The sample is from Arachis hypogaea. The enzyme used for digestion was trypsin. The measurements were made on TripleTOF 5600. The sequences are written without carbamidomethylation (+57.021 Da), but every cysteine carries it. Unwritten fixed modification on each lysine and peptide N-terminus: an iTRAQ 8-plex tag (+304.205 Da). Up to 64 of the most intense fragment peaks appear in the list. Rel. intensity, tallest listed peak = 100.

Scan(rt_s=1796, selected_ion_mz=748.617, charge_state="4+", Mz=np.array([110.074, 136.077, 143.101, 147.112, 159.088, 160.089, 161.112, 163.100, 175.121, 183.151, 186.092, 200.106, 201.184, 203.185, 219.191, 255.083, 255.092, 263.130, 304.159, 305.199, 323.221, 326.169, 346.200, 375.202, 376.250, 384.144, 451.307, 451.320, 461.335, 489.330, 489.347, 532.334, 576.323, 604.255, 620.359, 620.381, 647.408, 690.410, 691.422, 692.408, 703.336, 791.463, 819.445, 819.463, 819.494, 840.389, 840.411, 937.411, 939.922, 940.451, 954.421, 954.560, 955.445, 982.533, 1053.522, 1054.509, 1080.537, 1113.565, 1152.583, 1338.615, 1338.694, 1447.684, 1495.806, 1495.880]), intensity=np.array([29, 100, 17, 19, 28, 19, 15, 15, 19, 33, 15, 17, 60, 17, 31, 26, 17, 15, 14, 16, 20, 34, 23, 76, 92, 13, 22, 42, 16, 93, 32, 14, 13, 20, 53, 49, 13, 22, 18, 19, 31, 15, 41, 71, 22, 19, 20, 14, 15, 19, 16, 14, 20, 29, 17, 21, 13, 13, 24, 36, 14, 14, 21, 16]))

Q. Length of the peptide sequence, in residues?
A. The peptide is 24 residues long.

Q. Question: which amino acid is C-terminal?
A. A (alanine).

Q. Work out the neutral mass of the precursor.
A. First m/z − 1.00728, then × 4: 2990.439 Da.

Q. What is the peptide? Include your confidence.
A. AIMAQYMPLDSQGEVVNHVNDERA (0.99)

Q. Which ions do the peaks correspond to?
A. H immonium = 110.074, Y immonium = 136.077, internal-PLD = 326.169, y3 = 375.202, b1 = 376.250, a2 = 461.335, b2 = 489.330, b3 = 620.381, b4 = 691.422, y6 = 703.336, b5 = 819.463, y7 = 840.389, y8-NH3 = 937.411, y8 = 954.421, b6 = 982.533, y9 = 1053.522, b7 = 1113.565, y10 = 1152.583, y12 = 1338.615

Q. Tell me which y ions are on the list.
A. y3, y6, y7, y8, y9, y10 and y12.

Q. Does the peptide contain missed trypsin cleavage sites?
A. No cut occurred after R23, so the count is 1.